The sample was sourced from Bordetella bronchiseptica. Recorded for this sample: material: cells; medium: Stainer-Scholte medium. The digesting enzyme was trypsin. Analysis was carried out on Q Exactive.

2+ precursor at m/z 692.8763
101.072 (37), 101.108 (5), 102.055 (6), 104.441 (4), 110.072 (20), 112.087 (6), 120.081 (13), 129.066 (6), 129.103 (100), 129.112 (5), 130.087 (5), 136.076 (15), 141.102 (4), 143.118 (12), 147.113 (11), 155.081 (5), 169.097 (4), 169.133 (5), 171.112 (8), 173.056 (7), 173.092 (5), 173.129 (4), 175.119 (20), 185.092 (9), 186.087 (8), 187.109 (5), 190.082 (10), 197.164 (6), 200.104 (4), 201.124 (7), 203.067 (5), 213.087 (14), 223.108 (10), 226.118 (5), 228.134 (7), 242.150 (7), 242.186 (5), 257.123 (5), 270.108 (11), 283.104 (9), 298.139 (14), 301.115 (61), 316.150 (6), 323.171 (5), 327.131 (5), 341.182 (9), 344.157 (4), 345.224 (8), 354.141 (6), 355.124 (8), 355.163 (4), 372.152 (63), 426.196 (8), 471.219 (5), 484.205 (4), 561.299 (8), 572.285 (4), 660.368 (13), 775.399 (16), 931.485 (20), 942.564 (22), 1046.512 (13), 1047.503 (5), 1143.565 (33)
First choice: KLPDGVDVSEGIR, very strong, 99%
Modifications: none
Elemental formula: C59H101N17O21
Calculated mass: 1383.7358 Da
Intensity explained: 21%
Backbone bonds with an ion: 8 of 12
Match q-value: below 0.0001
Species: Bordetella bronchiseptica
Stretches of unproven order: K1-L2, G5-V6, S9-E10, G11-I12
Matched peaks:
101.072 37 unknown
101.108 5 a1
102.055 6 E immonium
104.441 4 unknown
110.072 20 unknown
112.087 6 R-NH3 immonium
120.081 13 unknown
129.066 6 unknown
129.103 100 unknown
129.112 5 R immonium
130.087 5 unknown
136.076 15 unknown
141.102 4 unknown
143.118 12 unknown
147.113 11 unknown
155.081 5 unknown
169.097 4 unknown
169.133 5 unknown
171.112 8 unknown
173.056 7 unknown
173.092 5 unknown
173.129 4 unknown
175.119 20 y1
185.092 9 unknown
186.087 8 unknown
187.109 5 unknown
190.082 10 unknown
197.164 6 unknown
200.104 4 unknown
201.124 7 unknown
203.067 5 unknown
213.087 14 unknown
223.108 10 unknown
226.118 5 unknown
228.134 7 unknown
242.150 7 unknown
242.186 5 b2
257.123 5 unknown
270.108 11 unknown
283.104 9 unknown
298.139 14 unknown
301.115 61 unknown
316.150 6 unknown
323.171 5 unknown
327.131 5 unknown
341.182 9 unknown
344.157 4 unknown
345.224 8 y3
354.141 6 unknown
355.124 8 unknown
355.163 4 unknown
372.152 63 unknown
426.196 8 unknown
471.219 5 unknown
484.205 4 unknown
561.299 8 y5
572.285 4 y11++
660.368 13 y6
775.399 16 y7
931.485 20 y9
942.564 22 unknown
1046.512 13 y10
1047.503 5 unknown
1143.565 33 y11